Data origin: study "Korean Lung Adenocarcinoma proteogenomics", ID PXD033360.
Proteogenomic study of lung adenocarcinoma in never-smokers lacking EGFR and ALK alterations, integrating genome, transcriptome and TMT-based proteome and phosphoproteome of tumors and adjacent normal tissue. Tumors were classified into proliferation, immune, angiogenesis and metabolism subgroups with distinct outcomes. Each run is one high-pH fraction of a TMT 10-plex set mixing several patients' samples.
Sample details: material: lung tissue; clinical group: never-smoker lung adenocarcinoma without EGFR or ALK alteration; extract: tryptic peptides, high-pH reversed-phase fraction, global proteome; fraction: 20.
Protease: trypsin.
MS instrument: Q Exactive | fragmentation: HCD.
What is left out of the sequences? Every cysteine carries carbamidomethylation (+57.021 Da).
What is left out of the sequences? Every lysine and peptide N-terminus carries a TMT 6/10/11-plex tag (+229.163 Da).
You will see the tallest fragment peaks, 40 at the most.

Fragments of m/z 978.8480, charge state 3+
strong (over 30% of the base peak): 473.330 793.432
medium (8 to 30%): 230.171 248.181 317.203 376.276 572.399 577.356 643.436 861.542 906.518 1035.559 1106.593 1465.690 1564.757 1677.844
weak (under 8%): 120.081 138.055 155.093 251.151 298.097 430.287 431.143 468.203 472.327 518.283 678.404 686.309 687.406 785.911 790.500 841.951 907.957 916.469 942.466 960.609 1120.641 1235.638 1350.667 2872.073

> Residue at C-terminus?
K = lysine.

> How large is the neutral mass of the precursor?
That works out to 2933.522 Da: (m/z − 1.00728) × 3.

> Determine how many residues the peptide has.
Residue count: 22.

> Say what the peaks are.
376.28: y1
473.33: y2
572.40: y3
643.44: y4
790.50: y5
861.54: y6
960.61: y7
1120.64: y8
317.20: b1
430.29: b2
577.36: b3
678.40: b4
793.43: b5
906.52: b6
1035.56: b7
1106.59: b8
1235.64: b9
1350.67: b10
1465.69: b11
1564.76: b12
1677.84: b13
907.96: b14++
841.95: y13-NH3++
251.15: internal LH
298.10: internal HC
431.14: internal AEN[Deamidated]D
468.20: internal HCVA
120.08: F immonium
230.17: cleaved tag

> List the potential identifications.
SLFTDLEAEN[Deamidated]DVLHCVAFAVPK, firm, 99%

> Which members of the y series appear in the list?
y1, y2, y3, y4, y5, y6, y7 and y8.

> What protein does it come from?
Alpha-2-macroglobulin (A2M, P01023), residues 72 to 93.

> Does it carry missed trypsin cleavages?
No missed sites.

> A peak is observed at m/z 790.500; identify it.
At m/z 790.500: y5, corresponding to the last 5 residues (FAVPK), charge 1+.